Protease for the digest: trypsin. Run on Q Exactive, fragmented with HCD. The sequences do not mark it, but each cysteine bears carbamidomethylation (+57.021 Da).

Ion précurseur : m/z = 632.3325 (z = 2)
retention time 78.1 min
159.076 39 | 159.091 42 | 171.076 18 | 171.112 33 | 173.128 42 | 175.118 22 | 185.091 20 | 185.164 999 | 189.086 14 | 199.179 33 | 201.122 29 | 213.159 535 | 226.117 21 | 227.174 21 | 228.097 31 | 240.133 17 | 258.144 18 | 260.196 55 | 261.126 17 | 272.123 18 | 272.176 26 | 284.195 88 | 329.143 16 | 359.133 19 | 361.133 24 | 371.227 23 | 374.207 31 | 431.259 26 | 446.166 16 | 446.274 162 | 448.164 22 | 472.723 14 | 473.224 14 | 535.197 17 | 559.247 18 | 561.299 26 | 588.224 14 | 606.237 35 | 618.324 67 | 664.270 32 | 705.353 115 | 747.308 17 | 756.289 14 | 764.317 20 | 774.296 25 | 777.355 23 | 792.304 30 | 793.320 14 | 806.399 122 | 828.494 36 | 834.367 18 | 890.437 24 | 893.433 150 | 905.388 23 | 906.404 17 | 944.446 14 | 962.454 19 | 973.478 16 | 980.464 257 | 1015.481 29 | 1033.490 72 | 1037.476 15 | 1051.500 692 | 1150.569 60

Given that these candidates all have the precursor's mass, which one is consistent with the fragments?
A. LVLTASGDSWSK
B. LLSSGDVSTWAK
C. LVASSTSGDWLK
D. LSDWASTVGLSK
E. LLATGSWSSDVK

Option: C; peptide: LVASSTSGDWLK. Matched b and y ions by option: 3 for A, 4 for B, 13 for C, 2 for D and 3 for E.

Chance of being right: 0.99
Marked peaks:
- 260.196: y2
- 446.274: y3
- 561.299: y4
- 618.324: y5
- 705.353: y6
- 806.399: y7
- 893.433: y8
- 980.464: y9
- 1051.500: y10
- 1150.569: y11
- 213.159: b2
- 284.195: b3
- 371.227: b4
- 962.454: y9-H2O
- 1033.490: y10-H2O
- 185.164: a2
- 159.076: AS internal
- 171.076: ST-H2O internal
- 171.112: VA internal
- 189.086: ST internal
- 240.133: VAS-H2O internal
- 258.144: VAS internal
- 359.133: GDW internal
- 361.133: TSGD internal
- 446.166: SGDW internal
- 159.091: imm W